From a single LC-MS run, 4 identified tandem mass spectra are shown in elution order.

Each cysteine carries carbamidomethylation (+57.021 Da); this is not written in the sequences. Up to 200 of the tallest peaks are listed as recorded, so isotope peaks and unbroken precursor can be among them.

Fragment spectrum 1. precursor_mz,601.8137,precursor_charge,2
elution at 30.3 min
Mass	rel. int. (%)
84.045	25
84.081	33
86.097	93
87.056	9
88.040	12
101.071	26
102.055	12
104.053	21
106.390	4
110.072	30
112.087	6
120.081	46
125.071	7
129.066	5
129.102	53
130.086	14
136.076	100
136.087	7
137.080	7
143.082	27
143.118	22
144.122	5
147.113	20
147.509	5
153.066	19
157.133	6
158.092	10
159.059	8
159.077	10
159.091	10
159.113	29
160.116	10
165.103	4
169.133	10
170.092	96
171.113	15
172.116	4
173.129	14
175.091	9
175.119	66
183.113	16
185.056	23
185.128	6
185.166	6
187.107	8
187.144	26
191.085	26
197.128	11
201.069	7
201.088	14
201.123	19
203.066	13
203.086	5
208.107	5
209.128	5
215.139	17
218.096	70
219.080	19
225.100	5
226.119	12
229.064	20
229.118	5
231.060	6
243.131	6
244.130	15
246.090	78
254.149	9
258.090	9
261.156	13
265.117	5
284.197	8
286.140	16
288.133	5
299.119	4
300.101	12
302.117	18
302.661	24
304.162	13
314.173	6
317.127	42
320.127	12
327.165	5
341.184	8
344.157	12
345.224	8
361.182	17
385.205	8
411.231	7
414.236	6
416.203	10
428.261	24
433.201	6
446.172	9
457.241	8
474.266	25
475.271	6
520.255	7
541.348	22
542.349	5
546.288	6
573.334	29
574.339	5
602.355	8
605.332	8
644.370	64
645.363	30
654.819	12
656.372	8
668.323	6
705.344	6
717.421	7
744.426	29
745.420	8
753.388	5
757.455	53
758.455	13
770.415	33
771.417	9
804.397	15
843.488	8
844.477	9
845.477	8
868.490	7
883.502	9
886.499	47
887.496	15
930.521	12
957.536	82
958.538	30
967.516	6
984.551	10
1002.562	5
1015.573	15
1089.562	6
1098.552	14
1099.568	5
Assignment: NMAEIAVIGER (near certain, 99%)
Mods: none
Explained intensity: 39%
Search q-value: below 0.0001
Marked peaks: 86.097 imm. L/I, 957.536 y9, 246.090 b2, 218.096 a2, 175.119 y1, 644.370 y6, 757.455 y7, 886.499 y8, 317.127 b3, 958.538 y9 iso1, 573.334 y5, 474.266 y4, 84.045 imm. E-H2O, 104.053 imm. M, 229.064 b2-NH3, 361.182 y3, 887.496 y8 iso1, 758.455 y7 iso1, 304.162 y2, 300.101 b3-NH3, 102.055 imm. E, 344.157 y3-NH3, 158.092 y1-NH3, 87.056 a1, 446.172 b4, 385.205 int. AEIA, 457.241 y4-NH3, 284.197 int. IAV, 868.490 y8-H2O, 314.173 y6-NH3++, 475.271 y4 iso1, 112.087 imm. R-NH3, 574.339 y5 iso1, 299.119 b3-H2O

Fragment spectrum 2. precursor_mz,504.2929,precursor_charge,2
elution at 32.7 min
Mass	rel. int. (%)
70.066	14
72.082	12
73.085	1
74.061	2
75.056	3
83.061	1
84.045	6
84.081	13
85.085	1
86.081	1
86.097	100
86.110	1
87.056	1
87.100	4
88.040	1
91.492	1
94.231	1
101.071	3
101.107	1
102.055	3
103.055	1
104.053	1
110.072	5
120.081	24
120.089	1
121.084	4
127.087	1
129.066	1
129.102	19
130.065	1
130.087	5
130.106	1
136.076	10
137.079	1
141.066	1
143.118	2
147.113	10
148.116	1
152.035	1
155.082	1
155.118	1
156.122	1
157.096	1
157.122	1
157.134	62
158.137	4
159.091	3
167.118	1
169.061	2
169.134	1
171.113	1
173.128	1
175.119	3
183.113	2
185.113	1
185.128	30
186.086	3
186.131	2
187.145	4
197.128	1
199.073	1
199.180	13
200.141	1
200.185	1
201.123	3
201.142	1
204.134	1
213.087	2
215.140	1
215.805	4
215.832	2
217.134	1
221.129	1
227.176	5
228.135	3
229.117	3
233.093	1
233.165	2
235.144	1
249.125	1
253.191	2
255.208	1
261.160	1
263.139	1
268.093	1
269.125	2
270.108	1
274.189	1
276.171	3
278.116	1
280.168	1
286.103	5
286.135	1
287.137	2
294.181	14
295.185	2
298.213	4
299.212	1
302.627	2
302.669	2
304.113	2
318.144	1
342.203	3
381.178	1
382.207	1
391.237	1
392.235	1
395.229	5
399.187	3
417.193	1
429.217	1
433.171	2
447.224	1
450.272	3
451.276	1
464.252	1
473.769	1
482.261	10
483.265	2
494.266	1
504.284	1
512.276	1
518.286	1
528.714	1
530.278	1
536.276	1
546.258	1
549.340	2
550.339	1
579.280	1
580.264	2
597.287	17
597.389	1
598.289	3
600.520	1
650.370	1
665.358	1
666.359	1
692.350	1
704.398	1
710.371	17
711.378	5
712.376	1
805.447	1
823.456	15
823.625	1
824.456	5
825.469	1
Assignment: ALLLDSTFK (near certain, 99%)
Mods: none
Explained intensity: 71%
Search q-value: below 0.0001
Marked peaks: 86.097 imm. L/I, 157.134 a2, 185.128 b2, 120.081 imm. F, 129.102 y1-H2O, 597.287 y5, 710.371 y6, 823.456 y7, 294.181 y2, 199.180 int. LL-CO, 84.081 imm. K-NH3, 147.113 y1, 482.261 y4, 227.176 int. LL, 130.087 y1-NH3, 286.103 int. DST-H2O, 711.378 y6 iso1, 395.229 y3, 824.456 y7 iso1, 87.100 imm. L/I iso1, 121.084 imm. F iso1, 298.213 b3, 158.137 a2 iso1, 598.289 y5 iso1, 276.171 y2-H2O, 229.117 int. LD, 342.203 int. LLD, 201.123 int. LD-CO, 295.185 y2 iso1, 186.131 b2 iso1, 483.265 y4 iso1, 74.061 imm. T, 304.113 int. DST, 580.264 y5-NH3, 88.040 imm. D, 221.129 int. TF-CO, 130.106 y1-H2O iso1, 148.116 y1 iso1, 464.252 y4-H2O, 579.280 y5-H2O, 805.447 y7-H2O, 249.125 int. TF, 200.185 int. LL-CO iso1, 712.376 y6 iso2, 167.118 b2-H2O, 101.107 imm. K, 85.085 imm. K-NH3 iso1

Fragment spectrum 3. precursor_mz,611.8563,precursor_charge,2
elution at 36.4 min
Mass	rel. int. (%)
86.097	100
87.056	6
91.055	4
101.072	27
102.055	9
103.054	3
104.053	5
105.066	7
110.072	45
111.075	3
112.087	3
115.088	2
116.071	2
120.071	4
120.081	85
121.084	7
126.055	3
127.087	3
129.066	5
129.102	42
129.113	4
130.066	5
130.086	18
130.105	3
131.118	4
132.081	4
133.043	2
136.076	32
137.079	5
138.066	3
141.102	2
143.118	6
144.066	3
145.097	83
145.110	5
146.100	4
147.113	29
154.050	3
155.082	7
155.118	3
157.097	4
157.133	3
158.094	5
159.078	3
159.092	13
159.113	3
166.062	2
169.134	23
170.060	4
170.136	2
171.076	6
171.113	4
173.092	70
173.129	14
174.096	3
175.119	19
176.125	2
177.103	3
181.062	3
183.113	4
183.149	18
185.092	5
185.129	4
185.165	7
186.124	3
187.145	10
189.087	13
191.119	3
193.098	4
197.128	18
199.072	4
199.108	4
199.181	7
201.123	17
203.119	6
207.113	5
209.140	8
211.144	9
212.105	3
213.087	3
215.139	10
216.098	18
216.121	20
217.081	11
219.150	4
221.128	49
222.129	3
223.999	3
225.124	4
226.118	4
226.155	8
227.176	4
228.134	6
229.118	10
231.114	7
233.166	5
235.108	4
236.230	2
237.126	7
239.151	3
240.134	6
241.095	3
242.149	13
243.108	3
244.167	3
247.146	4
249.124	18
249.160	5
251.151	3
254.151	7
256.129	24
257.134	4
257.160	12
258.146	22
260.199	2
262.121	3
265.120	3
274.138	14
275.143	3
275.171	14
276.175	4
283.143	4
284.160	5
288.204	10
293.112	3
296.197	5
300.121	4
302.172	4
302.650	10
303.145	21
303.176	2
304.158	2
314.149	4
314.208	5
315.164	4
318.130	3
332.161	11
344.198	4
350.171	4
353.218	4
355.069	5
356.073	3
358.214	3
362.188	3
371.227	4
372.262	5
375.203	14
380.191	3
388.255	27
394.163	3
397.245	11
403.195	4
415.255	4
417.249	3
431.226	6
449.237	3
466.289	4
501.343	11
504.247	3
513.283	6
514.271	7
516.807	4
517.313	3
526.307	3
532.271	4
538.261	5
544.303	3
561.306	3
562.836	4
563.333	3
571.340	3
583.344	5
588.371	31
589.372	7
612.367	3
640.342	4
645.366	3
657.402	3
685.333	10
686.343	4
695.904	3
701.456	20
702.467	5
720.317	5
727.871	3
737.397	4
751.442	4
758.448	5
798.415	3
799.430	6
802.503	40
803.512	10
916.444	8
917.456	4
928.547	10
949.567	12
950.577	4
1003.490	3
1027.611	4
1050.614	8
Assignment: TATFTISILQK (near certain, 99%)
Mods: none
Explained intensity: 54%
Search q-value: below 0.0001
Marked peaks: 86.097 imm. L/I, 120.081 imm. F, 145.097 a2, 173.092 b2, 221.128 int. TF-CO, 129.102 y1-H2O, 802.503 y7, 588.371 y5, 147.113 y1, 101.072 imm. Q, 388.255 y3, 256.129 b3-H2O, 258.146 y2-NH3, 701.456 y6, 249.124 int. TF, 130.086 y1-NH3, 201.123 int. IS, 274.138 b3, 173.129 int. IS-CO, 275.171 y2, 242.149 int. LQ, 949.567 y8, 257.160 y2-H2O, 332.161 int. TFT-H2O, 501.343 y4, 803.512 y7 iso1, 187.145 int. TI-CO, 215.139 int. TI, 1050.614 y9, 121.084 imm. F iso1, 231.114 int. TF-H2O, 199.181 int. IL-CO, 589.372 y5 iso1, 155.082 b2-H2O, 314.208 int. ISI, 284.160 int. TIS-H2O, 371.227 y3-NH3, 415.255 int. TISI, 403.195 b4-H2O, 350.171 int. TFT, 257.134 b3-H2O iso1, 146.100 a2 iso1, 227.176 int. IL, 466.289 y8-H2O++, 516.807 y9-H2O++, 302.172 int. TIS, 276.175 y2 iso1, 183.113 int. IS-H2O, 950.577 y8 iso1, 174.096 b2 iso1, 222.129 int. TF-CO iso1, 449.237 int. FTIS, 275.143 b3 iso1, 504.247 b5-H2O, 571.340 y5-NH3, 517.313 y9-H2O++ iso1
Looks chimeric with: VPVGLDAVVGGIK/2 at m/z 612.37, with 197.128 b2, 260.199 y2, 296.197 b3, 353.218 b4, 928.547 y10, 1027.611 y11

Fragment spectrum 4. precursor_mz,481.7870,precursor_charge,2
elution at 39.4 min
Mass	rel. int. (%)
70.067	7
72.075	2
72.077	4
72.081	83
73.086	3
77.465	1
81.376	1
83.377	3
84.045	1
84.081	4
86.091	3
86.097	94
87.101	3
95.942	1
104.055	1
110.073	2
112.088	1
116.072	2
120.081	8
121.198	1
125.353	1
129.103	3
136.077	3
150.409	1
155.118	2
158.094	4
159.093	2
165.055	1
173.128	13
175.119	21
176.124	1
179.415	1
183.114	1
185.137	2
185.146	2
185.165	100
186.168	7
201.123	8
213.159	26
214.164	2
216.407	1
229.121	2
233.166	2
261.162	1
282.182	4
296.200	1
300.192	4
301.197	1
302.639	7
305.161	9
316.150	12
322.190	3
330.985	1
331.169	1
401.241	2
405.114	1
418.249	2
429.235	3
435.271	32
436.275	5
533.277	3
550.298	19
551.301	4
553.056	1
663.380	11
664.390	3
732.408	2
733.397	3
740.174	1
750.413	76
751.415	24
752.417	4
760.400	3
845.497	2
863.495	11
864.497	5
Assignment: VLSLDLFR (near certain, 99%)
Mods: none
Explained intensity: 89%
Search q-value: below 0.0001
Marked peaks: 185.165 a2, 86.097 imm. L/I, 72.081 imm. V, 750.413 y6, 435.271 y3, 213.159 b2, 751.415 y6 iso1, 175.119 y1, 550.298 y4, 173.128 int. LS-CO, 316.150 int. SLD, 863.495 y7, 663.380 y5, 305.161 y2-NH3, 201.123 int. LS, 120.081 imm. F, 186.168 a2 iso1, 436.275 y3 iso1, 864.497 y7 iso1, 300.192 b3, 551.301 y4 iso1, 752.417 y6 iso2, 282.182 b3-H2O, 158.094 y1-NH3, 664.390 y5 iso1, 322.190 y2, 73.086 imm. V iso1, 429.235 int. LSLD, 87.101 imm. L/I iso1, 418.249 y3-NH3, 214.164 b2 iso1, 233.166 int. LF-CO, 732.408 y6-H2O, 112.088 imm. R-NH3, 261.162 int. LF, 183.114 int. LS-H2O, 176.124 y1 iso1, 301.197 b3 iso1

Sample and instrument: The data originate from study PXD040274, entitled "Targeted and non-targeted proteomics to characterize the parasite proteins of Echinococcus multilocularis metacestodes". The biological source of the sample is Echinococcus multilocularis. Sample conditions: material: metacestode vesicle tissue; method: nanoLC C18, Q Exactive, data-dependent label-free. Protease: trypsin. The spectra were recorded with HCD fragmentation.